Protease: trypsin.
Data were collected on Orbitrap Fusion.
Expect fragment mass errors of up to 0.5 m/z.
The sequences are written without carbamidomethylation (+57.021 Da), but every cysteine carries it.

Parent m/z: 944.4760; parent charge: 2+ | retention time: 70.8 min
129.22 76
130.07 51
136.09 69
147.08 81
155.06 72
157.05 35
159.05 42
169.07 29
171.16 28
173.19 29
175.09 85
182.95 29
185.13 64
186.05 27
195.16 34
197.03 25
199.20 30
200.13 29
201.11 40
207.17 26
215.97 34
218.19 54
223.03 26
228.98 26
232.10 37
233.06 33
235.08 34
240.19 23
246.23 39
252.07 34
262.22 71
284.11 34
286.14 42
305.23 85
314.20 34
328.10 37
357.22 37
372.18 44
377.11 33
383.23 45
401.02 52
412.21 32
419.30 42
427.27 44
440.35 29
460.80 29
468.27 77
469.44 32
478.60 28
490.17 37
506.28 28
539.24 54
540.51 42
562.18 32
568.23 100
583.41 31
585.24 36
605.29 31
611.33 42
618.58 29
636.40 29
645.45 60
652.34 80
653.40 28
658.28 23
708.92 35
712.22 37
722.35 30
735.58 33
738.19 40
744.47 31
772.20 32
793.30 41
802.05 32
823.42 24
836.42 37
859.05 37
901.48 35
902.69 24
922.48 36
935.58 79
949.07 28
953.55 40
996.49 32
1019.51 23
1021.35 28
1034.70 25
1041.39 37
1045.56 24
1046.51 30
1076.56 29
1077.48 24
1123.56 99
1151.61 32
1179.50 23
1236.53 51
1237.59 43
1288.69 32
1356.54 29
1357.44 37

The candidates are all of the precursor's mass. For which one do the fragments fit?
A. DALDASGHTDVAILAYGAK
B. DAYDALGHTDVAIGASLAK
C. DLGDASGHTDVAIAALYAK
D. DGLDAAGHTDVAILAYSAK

D
Compare the matched b and y ions: 4 for A, 5 for B, 12 for C and 22 for D.

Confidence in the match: 99%
Assignments:
mz,ion
136.09,imm(Y)
147.08,y1
155.06,b2-H2O
173.19,b2
218.19,y2
286.14,b3
305.23,y3
401.02,b4
468.27,y4
469.44,y4+i
539.24,y5
652.34,y6
653.40,y6+i
708.92,y14^2
744.47,y15^2
802.05,y16^2
836.42,y8
1123.56,b12
1151.61,y11
1236.53,b13
1237.59,b13+i
1288.69,y12